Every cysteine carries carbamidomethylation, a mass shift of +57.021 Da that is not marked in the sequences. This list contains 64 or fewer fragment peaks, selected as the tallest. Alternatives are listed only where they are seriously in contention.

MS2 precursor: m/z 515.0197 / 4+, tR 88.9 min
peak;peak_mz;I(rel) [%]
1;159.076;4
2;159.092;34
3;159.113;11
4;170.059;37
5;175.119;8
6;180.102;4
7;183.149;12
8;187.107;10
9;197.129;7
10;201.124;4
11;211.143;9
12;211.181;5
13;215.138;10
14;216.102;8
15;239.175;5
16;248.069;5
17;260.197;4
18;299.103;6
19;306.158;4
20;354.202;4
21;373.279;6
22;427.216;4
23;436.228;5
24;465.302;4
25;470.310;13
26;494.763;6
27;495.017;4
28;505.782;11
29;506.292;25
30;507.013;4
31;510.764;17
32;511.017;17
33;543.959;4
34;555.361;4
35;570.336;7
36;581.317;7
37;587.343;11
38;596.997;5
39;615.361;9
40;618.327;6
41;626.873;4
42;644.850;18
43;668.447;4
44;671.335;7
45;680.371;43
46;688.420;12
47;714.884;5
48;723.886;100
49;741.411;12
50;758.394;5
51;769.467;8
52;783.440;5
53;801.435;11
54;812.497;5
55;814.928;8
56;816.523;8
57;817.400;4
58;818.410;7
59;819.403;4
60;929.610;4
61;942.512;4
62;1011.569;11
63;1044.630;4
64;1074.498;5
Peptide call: WELM[Oxidation]NDIKPIWQRPSK
Confidence: 99%
Mods: oxidation on M4
Formula: C94H145N25O25S
Theoretical neutral mass: 2056.0564 Da
Bond coverage: 8 of 15
Protein match: Endoplasmin (Hsp90b1, G3HQM6)
Species: Cricetulus griseus
Observed mass: 2056.050 Da
Termini: one end was not made by the enzyme
Order not fixed by the main ion series: W1-E2, N5-D6, P9-I10, Q12-K16
Fragment annotation: Imm-W at 159.09, y8²⁺ at 506.29, parent-NH3⁴⁺ at 510.76, parent-NH3⁴⁺ isotope at 511.02, y9²⁺ at 570.34, y14³⁺ at 581.32, y5 at 615.36, y10²⁺ at 626.87, y12²⁺ at 741.41, y6 at 801.44, y13²⁺ at 814.93, y8 at 1011.57

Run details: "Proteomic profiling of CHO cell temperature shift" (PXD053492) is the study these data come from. Taxonomy: Cricetulus griseus. Sample details: strain: CHO-K1 (monoclonal antibody producing); material: cells; medium: SFM-II; treatment: 37 °C (no shift). Digestion of the proteins employed trypsin. Instrument used: Orbitrap Eclipse. Fragmentation used: HCD.